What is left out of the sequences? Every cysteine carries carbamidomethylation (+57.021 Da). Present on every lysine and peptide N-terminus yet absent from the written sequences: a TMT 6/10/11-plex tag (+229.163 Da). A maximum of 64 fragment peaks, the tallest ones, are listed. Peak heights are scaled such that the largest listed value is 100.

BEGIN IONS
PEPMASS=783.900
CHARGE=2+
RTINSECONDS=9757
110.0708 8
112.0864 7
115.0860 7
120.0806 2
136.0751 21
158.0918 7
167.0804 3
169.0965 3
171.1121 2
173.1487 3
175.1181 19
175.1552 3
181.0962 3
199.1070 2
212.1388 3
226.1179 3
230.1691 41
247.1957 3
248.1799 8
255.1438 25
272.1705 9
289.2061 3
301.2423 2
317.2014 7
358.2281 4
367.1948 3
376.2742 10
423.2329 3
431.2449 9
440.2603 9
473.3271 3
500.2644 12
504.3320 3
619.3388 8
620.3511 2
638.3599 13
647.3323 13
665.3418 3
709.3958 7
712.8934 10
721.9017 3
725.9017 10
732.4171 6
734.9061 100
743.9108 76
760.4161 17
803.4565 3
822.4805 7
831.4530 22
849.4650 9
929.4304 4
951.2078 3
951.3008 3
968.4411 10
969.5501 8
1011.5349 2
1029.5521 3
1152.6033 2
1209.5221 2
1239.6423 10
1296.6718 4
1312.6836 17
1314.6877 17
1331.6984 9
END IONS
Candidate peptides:
- SGGS[+79.9663]FLAPTPAPR	99%
Elemental formula: C64[13C]4H109N17[15N]O22P | Matched intensity: 56% | Protein: Uncharacterized protein (CHLRE_06g278253v5, A0A2K3DPA1) | Protein's organism: Chlamydomonas reinhardtii | Residues the ladder does not order: P8-T9, P10-A11
Fragment assignments:
  112.0864 Imm-R-NH3
  120.0806 Imm-F
  158.0918 y1-NH3
  169.0965 int. AP
  171.1121 int. PT-CO
  175.1181 y1
  181.0962 int. PT-H2O
  199.1070 int. PT
  230.1691 tag ion
  255.1438 y2-NH3
  272.1705 y2
  289.2061 a1
  317.2014 b1
  367.1948 int. APTP
  423.2329 y4-NH3
  431.2449 b3
  440.2603 y4
  500.2644 b4-H3PO4
  620.3511 y6-H2O
  638.3599 y6
  647.3323 b5-H3PO4
  709.3958 y7
  734.9061 precursor-H3PO4 2+
  760.4161 b6-H3PO4
  822.4805 y8
  831.4530 b7-H3PO4
  929.4304 b7
  969.5501 y9
  1029.5521 b9-H3PO4
  1152.6033 y12-H3PO4

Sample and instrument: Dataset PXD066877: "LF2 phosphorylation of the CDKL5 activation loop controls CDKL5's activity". Source organism: Chlamydomonas reinhardtii. Conditions of this sample: method: TMT 6-plex, Q Exactive Plus. The protein sample was treated with trypsin for digestion. Dissociation method: HCD.